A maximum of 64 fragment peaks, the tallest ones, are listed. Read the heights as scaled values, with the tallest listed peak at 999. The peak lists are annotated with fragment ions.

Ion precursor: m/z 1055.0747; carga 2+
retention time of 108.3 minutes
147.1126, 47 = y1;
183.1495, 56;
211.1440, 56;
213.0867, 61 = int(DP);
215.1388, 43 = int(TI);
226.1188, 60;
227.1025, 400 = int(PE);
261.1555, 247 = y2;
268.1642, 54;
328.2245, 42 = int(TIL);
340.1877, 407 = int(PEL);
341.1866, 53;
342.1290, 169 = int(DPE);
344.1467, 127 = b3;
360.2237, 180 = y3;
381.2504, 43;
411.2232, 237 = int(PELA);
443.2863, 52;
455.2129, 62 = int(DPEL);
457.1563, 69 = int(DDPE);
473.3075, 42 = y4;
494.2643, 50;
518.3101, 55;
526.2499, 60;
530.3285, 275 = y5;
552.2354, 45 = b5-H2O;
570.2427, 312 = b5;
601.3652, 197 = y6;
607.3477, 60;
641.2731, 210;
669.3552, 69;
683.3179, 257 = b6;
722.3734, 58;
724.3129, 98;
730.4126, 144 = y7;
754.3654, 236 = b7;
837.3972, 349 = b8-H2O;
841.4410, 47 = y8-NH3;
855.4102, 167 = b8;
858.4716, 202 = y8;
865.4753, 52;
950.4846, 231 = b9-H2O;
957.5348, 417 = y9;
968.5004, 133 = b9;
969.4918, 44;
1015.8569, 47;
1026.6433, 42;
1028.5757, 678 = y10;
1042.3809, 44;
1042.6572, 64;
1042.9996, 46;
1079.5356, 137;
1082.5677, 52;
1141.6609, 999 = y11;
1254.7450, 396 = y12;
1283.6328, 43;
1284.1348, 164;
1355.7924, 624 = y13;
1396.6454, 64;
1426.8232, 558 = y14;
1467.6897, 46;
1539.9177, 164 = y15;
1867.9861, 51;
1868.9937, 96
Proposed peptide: IDDPELATILAVQEAGLVNK
Reliability: 99%
Lower-ranked matches: n/a
PTMs: none
Chemical formula: C93H157N23O32
Calculated mass: 2108.1365 Da
Precursor mass error: -0.8 ppm
Share of listed intensity explained: 81%
Cleavages seen: 16 of 19
Source protein: Ankyrin repeat protein 1 (GL50803_0017551, A8BPT2)
Measured neutral mass: 2108.135 Da
Stretches of unproven order: I1-D3, P4-E5

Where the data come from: Origin (species): Giardia lamblia ATCC 50803. The peptides result from digestion with trypsin. Instrument: Q Exactive Plus, HCD.